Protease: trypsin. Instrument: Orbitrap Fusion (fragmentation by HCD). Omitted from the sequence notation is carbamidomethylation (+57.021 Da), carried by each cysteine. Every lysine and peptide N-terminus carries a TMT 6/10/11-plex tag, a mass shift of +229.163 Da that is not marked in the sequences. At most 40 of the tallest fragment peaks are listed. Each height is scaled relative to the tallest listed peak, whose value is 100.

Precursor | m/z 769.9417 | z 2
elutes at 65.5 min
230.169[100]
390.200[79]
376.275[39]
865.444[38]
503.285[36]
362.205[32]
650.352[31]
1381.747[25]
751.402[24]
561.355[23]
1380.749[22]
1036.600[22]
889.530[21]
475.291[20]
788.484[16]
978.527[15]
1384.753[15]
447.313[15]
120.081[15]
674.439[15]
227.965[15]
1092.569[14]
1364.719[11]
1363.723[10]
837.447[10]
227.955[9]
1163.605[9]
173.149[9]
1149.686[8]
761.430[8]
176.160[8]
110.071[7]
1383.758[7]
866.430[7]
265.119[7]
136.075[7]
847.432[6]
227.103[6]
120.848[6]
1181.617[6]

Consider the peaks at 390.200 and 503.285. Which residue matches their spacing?
The separation is 113.085, consistent with leucine or isoleucine (L/I) at residue mass 113.084.

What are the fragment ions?
376.275 y1, 447.313 y2, 561.355 y3, 674.439 y4, 788.484 y5, 889.530 y6, 1036.600 y7, 1149.686 y8, 390.200 b1, 503.285 b2, 650.352 b3, 751.402 b4, 865.444 b5, 978.527 b6, 1092.569 b7, 1163.605 b8, 847.432 b5-H2O, 362.205 a1, 475.291 a2, 837.447 a5, 761.430 parent-NH3 2+, 120.081 imm F, 230.169 whole tag

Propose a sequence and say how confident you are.
CIFTNINAK
Match confidence: 99%
Runners-up: none

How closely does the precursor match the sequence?
The calculated m/z equals 769.9419; accordingly, the error equals -0.2 ppm.

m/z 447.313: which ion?
The peak at m/z 447.313 comes from y2, that is, the last 2 residues (AK), charge 1+.